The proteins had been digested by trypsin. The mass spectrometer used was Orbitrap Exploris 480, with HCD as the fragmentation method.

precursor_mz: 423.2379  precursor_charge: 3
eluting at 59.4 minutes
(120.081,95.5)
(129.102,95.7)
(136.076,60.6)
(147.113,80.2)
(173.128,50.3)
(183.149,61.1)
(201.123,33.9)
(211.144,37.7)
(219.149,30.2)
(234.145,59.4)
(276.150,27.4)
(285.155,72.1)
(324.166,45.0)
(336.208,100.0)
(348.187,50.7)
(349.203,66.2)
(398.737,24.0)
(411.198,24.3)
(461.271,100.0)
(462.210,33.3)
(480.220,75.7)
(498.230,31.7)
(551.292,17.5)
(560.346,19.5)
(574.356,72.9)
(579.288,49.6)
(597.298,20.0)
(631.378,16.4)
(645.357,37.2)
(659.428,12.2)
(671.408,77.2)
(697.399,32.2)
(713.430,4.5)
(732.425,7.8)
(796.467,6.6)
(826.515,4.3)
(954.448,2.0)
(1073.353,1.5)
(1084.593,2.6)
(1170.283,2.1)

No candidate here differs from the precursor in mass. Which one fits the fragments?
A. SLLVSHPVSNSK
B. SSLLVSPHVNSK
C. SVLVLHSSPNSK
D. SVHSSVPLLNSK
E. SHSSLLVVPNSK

D = SVHSSVPLLNSK. In terms of matched b and y ions, the counts are 4 for A, 3 for B, 3 for C, 11 for D and 3 for E.

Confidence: very strong, 99%
Fragment assignments:
m/z 147.113: y1+
m/z 234.145: y2+
m/z 348.187: y3+
m/z 461.271: y4+
m/z 574.356: y5+
m/z 671.408: y6+
m/z 336.208: y6++
m/z 324.166: b3+
m/z 411.198: b4+
m/z 498.230: b5+
m/z 597.298: b6+
m/z 129.102: y1-H2O+
m/z 480.220: b5-H2O+
m/z 579.288: b6-H2O+
m/z 183.149: int(PL-CO)
m/z 211.144: int(PL)